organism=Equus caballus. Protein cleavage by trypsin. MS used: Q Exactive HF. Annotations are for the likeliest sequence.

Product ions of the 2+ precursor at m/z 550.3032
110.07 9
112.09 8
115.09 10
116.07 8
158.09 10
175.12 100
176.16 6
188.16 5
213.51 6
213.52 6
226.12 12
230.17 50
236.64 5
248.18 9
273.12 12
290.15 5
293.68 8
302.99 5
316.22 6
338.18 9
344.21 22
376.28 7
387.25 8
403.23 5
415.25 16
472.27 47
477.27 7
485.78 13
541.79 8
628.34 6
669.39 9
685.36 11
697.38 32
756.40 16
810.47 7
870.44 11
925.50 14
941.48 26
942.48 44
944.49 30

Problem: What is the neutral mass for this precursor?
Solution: The expression (m/z − 1.00728) × 2 evaluates to 1098.592 Da.

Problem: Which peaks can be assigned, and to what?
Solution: y1 +R 175.12 | y2 +D 290.15 | y3 +I 403.23 | y5 +PQ 628.34 | y6 +G 685.36 | y7 +A 756.40 | b1 +(tmt)-N 344.21 | b2 +A 415.25 | b3 +G 472.27 | b5 +PQ 697.38 | b6 +I 810.47 | b7 +D 925.50 | y1-NH3 158.09 | y2-NH3 273.12 | a1 316.22 | a2 387.25 | a5 669.39 | prec-NH3++ 541.79 | internal-PQ 226.12 | imm. R-NH3 112.09 | tag ion 230.17

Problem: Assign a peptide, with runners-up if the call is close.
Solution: (tmt)-NAGPQIDR
Probability: 99%

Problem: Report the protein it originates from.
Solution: Glycogen debranching enzyme (AGL, A8BQB4), residues 1222 to 1229.

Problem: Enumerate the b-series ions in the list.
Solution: b1, b2, b3, b5, b6 and b7.

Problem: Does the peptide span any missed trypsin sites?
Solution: No.

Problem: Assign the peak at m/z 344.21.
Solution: m/z 344.21 is assigned as b1, that is, the first residue (N), charge 1+.